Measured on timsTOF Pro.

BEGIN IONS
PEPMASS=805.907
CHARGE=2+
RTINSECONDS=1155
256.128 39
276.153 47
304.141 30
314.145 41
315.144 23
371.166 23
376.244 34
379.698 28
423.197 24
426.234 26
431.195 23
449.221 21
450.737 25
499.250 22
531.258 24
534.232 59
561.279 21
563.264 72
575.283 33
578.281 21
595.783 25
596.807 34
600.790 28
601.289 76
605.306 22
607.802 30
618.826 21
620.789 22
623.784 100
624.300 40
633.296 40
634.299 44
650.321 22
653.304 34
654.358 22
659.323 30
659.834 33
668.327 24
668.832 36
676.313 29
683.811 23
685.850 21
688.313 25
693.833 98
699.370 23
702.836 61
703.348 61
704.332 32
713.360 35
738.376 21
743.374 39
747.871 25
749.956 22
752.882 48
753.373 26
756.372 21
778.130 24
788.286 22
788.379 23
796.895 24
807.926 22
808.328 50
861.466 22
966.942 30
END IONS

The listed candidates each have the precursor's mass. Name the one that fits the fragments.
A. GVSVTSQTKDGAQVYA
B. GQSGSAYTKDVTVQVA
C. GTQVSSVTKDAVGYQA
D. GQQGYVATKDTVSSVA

Candidate D, GQQGYVATKDTVSSVA. Matched b and y fragment ions: 0 for A, 1 for B, 0 for C and 9 for D.

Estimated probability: 99%
Fragment ions: 276.153: y3, 314.145: b3, 371.166: b4, 534.232: b5, 575.283: b11(2+), 633.296: b6, 659.323: b13-18(2+), 668.327: b13(2+), 668.832: b13(2+) 13C, 702.836: b14-18(2+), 704.332: b7, 713.360: y14(2+), 796.895: prec-18(2+)